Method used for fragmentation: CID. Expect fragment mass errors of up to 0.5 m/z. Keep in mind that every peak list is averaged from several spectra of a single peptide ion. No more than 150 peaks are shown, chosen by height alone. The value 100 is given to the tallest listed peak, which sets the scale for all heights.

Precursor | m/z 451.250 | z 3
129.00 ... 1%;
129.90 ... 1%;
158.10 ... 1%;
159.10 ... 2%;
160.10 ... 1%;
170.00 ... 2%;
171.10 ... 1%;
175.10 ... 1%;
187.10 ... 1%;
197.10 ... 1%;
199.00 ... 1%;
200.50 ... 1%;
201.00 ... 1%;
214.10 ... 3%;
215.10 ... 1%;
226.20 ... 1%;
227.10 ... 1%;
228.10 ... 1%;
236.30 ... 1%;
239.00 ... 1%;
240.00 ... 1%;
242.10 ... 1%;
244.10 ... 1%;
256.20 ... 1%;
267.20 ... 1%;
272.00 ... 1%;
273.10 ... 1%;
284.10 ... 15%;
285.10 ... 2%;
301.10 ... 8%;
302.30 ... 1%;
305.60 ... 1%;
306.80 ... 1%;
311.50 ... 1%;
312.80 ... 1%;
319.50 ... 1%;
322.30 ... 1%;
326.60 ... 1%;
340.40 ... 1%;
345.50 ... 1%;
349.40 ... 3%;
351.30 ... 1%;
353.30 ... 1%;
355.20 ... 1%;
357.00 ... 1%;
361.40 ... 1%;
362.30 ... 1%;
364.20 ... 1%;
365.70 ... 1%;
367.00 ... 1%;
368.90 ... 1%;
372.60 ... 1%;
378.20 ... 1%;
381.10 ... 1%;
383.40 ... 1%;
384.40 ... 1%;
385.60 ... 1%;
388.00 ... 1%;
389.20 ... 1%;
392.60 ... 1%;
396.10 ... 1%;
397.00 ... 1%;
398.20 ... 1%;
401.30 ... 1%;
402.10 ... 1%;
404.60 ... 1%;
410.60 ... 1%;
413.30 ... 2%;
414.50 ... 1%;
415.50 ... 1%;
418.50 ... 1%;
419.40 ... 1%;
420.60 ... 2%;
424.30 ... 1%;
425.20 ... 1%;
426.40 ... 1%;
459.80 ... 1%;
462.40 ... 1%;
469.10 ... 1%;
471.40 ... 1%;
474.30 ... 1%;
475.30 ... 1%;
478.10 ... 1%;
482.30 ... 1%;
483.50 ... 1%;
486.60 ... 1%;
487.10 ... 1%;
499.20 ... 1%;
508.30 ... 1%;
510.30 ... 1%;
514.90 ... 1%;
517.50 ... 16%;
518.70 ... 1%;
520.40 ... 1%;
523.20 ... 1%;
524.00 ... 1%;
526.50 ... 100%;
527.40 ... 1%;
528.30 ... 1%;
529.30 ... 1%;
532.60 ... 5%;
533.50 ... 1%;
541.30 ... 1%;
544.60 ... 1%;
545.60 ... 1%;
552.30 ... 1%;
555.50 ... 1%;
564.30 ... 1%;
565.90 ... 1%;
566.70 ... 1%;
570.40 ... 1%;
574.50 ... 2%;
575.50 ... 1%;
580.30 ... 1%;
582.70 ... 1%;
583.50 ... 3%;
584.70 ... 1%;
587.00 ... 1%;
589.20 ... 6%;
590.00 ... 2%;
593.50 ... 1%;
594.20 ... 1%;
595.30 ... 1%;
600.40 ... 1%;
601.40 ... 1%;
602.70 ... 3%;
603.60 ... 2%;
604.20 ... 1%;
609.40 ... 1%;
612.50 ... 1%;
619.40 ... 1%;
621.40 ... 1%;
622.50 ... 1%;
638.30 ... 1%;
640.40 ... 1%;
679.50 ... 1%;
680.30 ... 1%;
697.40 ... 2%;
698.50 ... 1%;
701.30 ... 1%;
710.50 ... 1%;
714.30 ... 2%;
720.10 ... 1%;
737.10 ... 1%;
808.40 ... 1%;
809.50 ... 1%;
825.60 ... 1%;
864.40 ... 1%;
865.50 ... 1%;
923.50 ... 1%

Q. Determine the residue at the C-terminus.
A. Lysine (K)

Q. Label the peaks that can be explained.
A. y6 at 697.40; y6++ at 349.40; y9++ at 526.50; y10++ at 583.50; b2 at 301.10; y9-H2O++ at 517.50; b2-NH3 at 284.10; y6 13C at 698.50

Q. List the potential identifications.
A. WNPEKPEVKPK
P(correct): 0.99

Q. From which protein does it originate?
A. Succinate dehydrogenase [ubiquinone] iron-sulfur subunit, mitochondrial (sdh2, P21911), residues 52 to 62.

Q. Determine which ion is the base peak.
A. m/z 526.50 is due to y9++, that is, the last 9 residues (PEKPEVKPK), charge 2+.

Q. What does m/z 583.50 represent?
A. The peak at m/z 583.50 comes from y10++, that is, the last 10 residues (NPEKPEVKPK), charge 2+.

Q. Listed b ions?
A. b2.